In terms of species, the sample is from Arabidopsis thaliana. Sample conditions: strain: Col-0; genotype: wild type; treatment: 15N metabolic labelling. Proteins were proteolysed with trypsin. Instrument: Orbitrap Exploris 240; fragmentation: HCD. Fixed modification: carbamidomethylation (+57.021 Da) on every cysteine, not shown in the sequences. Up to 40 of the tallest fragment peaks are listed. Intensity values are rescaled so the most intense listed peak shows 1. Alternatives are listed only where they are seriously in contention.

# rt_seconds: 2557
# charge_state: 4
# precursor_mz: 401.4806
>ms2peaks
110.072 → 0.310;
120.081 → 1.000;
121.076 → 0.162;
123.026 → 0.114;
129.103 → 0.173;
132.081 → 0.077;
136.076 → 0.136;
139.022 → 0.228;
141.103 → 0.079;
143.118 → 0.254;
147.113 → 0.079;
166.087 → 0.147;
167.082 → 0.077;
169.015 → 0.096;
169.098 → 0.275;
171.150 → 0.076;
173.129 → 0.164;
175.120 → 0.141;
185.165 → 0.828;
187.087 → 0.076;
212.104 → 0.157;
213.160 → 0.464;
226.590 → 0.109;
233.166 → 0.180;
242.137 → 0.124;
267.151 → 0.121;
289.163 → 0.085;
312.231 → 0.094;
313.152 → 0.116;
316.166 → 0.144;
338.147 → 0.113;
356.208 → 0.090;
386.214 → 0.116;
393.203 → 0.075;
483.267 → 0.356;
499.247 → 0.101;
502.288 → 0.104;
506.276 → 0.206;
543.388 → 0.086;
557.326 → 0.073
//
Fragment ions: 175.120 -> y1 +R, 289.163 -> y3 +GG, 386.214 -> y4 +P, 483.267 -> y5 +P, 242.137 -> y5^2, 557.326 -> b5, 173.129 -> a2, 110.072 -> imm. H
Proposed peptide: SIKDLLEAHIPPGGR
ID confidence: 0.85
Mods: none
Chemical formula: C71H119N21O21
Precursor mass error: +2.7 ppm
Neutral mass: 1601.893 Da